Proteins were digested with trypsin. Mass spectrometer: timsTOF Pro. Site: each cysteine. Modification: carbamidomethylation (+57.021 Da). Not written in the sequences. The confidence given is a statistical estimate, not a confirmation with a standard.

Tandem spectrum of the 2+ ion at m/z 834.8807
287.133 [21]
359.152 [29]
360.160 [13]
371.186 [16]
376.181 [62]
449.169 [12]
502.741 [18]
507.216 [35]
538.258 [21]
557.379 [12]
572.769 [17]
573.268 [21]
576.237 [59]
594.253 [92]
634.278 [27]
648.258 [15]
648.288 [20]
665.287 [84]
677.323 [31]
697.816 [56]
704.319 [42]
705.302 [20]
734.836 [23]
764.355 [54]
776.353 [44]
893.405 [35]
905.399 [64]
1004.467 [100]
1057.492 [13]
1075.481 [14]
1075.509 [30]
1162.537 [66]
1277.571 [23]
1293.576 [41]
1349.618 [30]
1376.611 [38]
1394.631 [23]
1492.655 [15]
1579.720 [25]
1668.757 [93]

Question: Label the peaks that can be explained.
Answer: 376.181 y4 | 507.216 y5 | 594.253 y6 | 665.287 y7 | 764.355 y8 | 893.405 y9 | 634.278 b5 | 776.353 b7 | 905.399 b8 | 1004.467 b9 | 502.741 b9^2+ | 1075.509 b10 | 538.258 b10^2+ | 1162.537 b11 | 1293.576 b12 | 1394.631 b13 | 697.816 b13^2+ | 1579.720 b15 | 359.152 y4-17 | 576.237 y6-18 | 648.258 y7-17 | 1057.492 b10-18 | 572.769 b11-18^2+ | 573.268 b11-17^2+ | 1376.611 b13-18 | 1668.757 prec | 287.133 internal TGQ | 449.169 internal DDFA

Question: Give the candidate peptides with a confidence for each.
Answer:
#1 KQDDFAAEVASMTGQA	firm, 99%

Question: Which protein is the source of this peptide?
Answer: Elongation factor Ts (tsf, B8GWS2), residues 297 to 312.

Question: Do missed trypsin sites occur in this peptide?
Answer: 1 skipped, after K1.

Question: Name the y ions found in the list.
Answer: y4, y5, y6, y7, y8 and y9.

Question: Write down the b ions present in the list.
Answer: b5, b7, b8, b9, b10, b11, b12, b13 and b15.